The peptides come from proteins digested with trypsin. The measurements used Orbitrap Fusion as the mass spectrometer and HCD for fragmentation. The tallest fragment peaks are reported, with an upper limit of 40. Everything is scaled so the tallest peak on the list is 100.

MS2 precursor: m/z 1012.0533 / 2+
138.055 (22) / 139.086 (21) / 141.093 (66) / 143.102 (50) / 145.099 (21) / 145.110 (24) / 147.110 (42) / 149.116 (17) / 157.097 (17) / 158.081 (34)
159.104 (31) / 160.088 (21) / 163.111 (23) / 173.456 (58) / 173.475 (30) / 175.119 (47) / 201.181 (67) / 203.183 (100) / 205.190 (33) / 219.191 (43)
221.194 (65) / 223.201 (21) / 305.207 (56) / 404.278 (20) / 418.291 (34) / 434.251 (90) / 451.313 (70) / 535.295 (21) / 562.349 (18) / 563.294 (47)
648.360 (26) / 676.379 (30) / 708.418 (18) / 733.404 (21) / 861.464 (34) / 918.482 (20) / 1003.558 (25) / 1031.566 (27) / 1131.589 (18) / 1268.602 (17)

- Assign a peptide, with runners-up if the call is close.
  (itraq8)-EELGQGLQGVEQK(itraq8) (fairly high)

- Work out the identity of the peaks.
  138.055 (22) ? / 139.086 (21) ? / 141.093 (66) ? / 143.102 (50) ? / 145.099 (21) ? / 145.110 (24) ? / 147.110 (42) ? / 149.116 (17) ? / 157.097 (17) ? / 158.081 (34) ?
159.104 (31) ? / 160.088 (21) ? / 163.111 (23) ? / 173.456 (58) ? / 173.475 (30) ? / 175.119 (47) ? / 201.181 (67) ? / 203.183 (100) ? / 205.190 (33) ? / 219.191 (43) ?
221.194 (65) ? / 223.201 (21) ? / 305.207 (56) ? / 404.278 (20) ? / 418.291 (34) ? / 434.251 (90) b1 / 451.313 (70) y1 / 535.295 (21) a2 / 562.349 (18) y2-NH3 / 563.294 (47) b2
648.360 (26) ? / 676.379 (30) b3 / 708.418 (18) y3 / 733.404 (21) b4 / 861.464 (34) b5 / 918.482 (20) b6 / 1003.558 (25) prec-NH3 2+ / 1031.566 (27) b7 / 1131.589 (18) ? / 1268.602 (17) ?

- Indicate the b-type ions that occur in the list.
  b1, b2, b3, b4, b5, b6 and b7.